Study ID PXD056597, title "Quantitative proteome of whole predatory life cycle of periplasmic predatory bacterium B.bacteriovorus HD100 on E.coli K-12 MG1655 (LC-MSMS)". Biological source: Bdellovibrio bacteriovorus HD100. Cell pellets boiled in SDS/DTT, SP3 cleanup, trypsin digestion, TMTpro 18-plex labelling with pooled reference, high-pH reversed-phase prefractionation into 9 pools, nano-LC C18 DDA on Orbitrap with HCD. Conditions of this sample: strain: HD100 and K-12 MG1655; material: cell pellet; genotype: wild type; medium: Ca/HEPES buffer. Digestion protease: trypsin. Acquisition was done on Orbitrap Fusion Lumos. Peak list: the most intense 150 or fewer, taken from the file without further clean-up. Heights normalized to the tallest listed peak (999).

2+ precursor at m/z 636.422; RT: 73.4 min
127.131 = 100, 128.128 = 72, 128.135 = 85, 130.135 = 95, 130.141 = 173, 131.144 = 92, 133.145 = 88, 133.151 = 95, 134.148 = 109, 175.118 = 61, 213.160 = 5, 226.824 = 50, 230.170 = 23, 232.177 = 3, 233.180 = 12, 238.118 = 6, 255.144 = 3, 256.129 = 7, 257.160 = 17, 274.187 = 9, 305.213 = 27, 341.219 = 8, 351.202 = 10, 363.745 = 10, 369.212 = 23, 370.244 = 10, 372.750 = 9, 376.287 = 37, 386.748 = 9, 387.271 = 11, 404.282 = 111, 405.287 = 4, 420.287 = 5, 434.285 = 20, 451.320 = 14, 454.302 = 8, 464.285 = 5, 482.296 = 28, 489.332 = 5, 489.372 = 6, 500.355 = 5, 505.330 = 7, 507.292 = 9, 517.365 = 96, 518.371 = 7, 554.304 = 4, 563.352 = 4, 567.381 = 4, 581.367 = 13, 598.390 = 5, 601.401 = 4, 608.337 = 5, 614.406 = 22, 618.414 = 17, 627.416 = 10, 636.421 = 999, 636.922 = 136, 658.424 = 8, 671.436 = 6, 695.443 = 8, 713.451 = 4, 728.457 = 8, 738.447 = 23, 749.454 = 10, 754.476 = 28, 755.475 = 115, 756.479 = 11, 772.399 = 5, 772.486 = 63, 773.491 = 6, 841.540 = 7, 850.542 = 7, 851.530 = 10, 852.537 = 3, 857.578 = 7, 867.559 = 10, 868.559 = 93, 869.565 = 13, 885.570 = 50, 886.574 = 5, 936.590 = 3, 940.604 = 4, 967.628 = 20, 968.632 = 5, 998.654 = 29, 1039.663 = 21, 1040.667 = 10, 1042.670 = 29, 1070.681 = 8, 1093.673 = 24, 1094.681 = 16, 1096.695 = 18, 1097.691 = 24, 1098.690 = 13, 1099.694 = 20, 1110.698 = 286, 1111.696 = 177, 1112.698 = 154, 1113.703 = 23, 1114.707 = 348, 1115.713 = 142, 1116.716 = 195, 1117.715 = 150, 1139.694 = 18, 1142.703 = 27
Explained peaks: y1 +R = 175.118, y2 +V = 274.187, y3 +I = 387.271, y4 +I = 500.355, y5 +T = 601.401, y6 +G = 658.424, y7 +P = 755.475, y8 +L = 868.559, b1 +[TMTpro]-V = 404.282, b2 +L = 517.365, b4 +PG = 671.436, b5 +T = 772.486, b6 +I = 885.570, b7 +I = 998.654, y2-NH3 = 257.160, y3-NH3 = 370.244, y7-NH3 = 738.447, y8-H2O = 850.542, y8-NH3 = 851.530, b5-H2O = 754.476, b6-H2O = 867.559, a1 = 376.287, a2 = 489.372, a6 = 857.578, p-H2O 2+ = 627.416, p 2+ = 636.421, int(PGT-H2O) = 238.118, int(PGT) = 256.129, int(LPGT) = 369.212, int(PGTII) = 482.296, int(PGTIIV) = 581.367, cleaved tag = 305.213, tag reporter = 127.131, tag reporter = 128.128, tag reporter = 128.135, tag reporter = 130.135, tag reporter = 130.141, tag reporter = 131.144, tag reporter = 133.145, tag reporter = 133.151, tag reporter = 134.148, b1 isotope = 405.287, b2 isotope = 518.371, p 2+ isotope = 636.922, y7 isotope = 756.479, b5 isotope = 773.491, y8-NH3 isotope = 852.537, y8 isotope = 869.565, b6 isotope = 886.574
Peptide: [TMTpro]-VLPGTIIVR
Probability: 0.99
Elemental formula: C53[13C]7H107N13[15N]2O14
Calculated monoisotopic mass: 1270.8297 Da
Bonds covered: 8 of 8
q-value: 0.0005
Protein match: Large ribosomal subunit protein bL27 (rpmA, Q6MGS4)
Position in protein: 31-39
Organism: Bdellovibrio bacteriovorus